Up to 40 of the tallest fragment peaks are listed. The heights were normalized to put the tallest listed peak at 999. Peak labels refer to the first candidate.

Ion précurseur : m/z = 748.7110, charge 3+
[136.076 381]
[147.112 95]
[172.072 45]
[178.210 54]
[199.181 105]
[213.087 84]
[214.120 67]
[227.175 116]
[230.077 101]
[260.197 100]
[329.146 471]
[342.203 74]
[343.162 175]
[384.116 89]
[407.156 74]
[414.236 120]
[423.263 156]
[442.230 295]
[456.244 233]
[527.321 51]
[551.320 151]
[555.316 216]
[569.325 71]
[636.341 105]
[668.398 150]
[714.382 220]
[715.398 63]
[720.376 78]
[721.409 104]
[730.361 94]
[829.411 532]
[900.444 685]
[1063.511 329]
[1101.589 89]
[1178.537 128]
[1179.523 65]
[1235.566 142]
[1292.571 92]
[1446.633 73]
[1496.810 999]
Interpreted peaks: 147.11 is y(1) +K; 260.20 is y(2) +L; 423.26 is y(3) +Y; 551.32 is y(4) +Q; 714.38 is y(5) +Y; 829.41 is y(6) +D; 900.44 is y(7) +A; 1063.51 is y(8) +Y; 1178.54 is y(9) +D; 1235.57 is y(10) +G; 1292.57 is y(11) +G; 214.12 is b(2) +VN; 329.15 is b(3) +D; 442.23 is b(4) +L; 555.32 is b(5) +I; 668.40 is b(6) +L; 1446.63 is y(13)-NH3; 414.24 is a(4); 527.32 is a(5); 172.07 is int. GN; 199.18 is int. LI-CO; 227.18 is int. LI; 230.08 is int. ND; 342.20 is int. DLI; 343.16 is int. NDL; 407.16 is int. DYQ; 456.24 is int. NDLI; 136.08 is Imm-Y
Ranking:
1. VNDLILLGNGGDYADYQYLK - 0.99
Precursor mass error: +0.1 ppm | Order taken from the database: V1-N2, L7-N9

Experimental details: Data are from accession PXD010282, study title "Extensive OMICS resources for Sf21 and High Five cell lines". Species in the dataset: Spodoptera frugiperda and Trichoplusia ni. Recorded for this sample: strain: High Five; material: cells; extract: tryptic peptides, high pH reversed-phase prefractionated; method: MaxQuant Andromeda peak list, HCD FTMS. The enzyme used for digestion was trypsin. The peak lists were processed by MaxQuant, which moves fragments of known charge to their 1+ m/z.